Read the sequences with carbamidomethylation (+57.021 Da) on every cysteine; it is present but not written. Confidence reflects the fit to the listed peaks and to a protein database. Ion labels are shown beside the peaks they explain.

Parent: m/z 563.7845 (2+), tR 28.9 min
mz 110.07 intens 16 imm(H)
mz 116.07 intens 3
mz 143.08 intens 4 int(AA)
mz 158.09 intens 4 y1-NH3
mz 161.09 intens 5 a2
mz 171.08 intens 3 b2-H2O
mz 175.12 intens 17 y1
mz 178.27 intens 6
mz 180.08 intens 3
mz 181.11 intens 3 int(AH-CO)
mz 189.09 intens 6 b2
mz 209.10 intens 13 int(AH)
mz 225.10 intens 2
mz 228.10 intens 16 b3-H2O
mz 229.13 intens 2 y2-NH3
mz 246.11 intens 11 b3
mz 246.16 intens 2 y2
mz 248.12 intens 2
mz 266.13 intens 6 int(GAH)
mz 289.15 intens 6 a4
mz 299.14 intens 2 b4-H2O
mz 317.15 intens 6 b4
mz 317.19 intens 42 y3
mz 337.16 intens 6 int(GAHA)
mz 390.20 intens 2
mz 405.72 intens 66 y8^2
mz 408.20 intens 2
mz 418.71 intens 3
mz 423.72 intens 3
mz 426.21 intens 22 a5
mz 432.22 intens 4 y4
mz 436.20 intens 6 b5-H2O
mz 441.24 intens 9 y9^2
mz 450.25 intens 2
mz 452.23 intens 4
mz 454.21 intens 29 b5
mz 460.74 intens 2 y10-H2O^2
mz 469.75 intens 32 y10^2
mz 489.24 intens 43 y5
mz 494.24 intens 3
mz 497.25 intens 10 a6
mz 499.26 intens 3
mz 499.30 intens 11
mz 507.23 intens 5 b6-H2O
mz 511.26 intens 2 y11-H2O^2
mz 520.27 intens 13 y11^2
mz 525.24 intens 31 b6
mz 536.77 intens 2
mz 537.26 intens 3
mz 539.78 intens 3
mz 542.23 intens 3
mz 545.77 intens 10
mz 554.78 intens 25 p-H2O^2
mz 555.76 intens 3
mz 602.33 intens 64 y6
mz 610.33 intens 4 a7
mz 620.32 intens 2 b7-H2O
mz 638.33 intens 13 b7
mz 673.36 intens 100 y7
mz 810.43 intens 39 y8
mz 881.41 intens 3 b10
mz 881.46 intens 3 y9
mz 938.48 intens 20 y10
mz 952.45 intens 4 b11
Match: STGAHAIGDAAR
Est. probability: 0.99
Close rivals: n/a
Intensity explained: 91%
Bonds covered: 11 of 11
Taxon: Rhizobium etli
Measured neutral mass: 1125.554 Da
Peptide ends: one end was not made by the enzyme

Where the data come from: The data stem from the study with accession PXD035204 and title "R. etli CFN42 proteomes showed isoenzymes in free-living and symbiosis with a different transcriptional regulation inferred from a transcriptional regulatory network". Organism of origin: Rhizobium etli CFN 42. Sample details: strain: CFN42; material: free-living cells; setting: free-living culture; time: 6 h growth; medium: minimal medium with ammonium chloride and succinate. Digestion enzyme: trypsin. Spectra were acquired by HCD fragmentation; the instrument was LTQ.